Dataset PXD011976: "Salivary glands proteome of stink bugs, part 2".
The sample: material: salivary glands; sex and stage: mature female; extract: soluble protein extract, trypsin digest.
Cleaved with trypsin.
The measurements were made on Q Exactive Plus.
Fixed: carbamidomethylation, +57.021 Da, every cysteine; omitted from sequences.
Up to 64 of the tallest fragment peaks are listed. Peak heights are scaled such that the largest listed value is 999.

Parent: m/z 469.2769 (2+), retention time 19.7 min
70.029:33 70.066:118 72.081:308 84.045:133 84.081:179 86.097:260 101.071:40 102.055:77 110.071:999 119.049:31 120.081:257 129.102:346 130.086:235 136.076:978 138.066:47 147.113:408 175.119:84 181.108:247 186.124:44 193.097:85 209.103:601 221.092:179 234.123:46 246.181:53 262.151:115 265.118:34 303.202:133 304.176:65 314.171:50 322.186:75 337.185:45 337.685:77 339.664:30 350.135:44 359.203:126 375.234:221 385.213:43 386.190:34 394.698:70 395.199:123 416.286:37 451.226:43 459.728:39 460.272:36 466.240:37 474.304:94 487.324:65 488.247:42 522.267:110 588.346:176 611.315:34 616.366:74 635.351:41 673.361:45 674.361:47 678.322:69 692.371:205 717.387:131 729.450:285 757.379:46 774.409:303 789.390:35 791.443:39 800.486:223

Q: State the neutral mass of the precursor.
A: 936.539 Da, which is the difference m/z − 1.00728 multiplied by 2.

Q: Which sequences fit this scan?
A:
  HALEALGVK (very strong, 99%)

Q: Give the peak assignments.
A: 72.081: imm(V) | 84.045: imm(E-H2O) | 84.081: imm(K-NH3) | 86.097: imm(L/I) | 102.055: imm(E) | 110.071: imm(H) | 129.102: y1-H2O | 130.086: y1-NH3 | 147.113: y1 | 181.108: a2 | 209.103: b2 | 246.181: y2 | 303.202: y3 | 304.176: b3-H2O | 314.171: int(ALE) | 322.186: b3 | 337.685: b7-H2O 2+ | 416.286: y4 | 451.226: b4 | 460.272: precursor-H2O 2+ | 487.324: y5 | 522.267: b5 | 616.366: y6 | 635.351: b6 | 674.361: b7-H2O | 692.371: b7 | 729.450: y7 | 791.443: b8 | 800.486: y8

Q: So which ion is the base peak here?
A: The signal at m/z 110.071 is annotated imm(H): the immonium ion of histidine.

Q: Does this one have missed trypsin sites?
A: Zero.

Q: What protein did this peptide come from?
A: DRBM domain-containing protein (NEZAVI_LOCUS9285, A0A9P0HDN6), residues 430 to 438.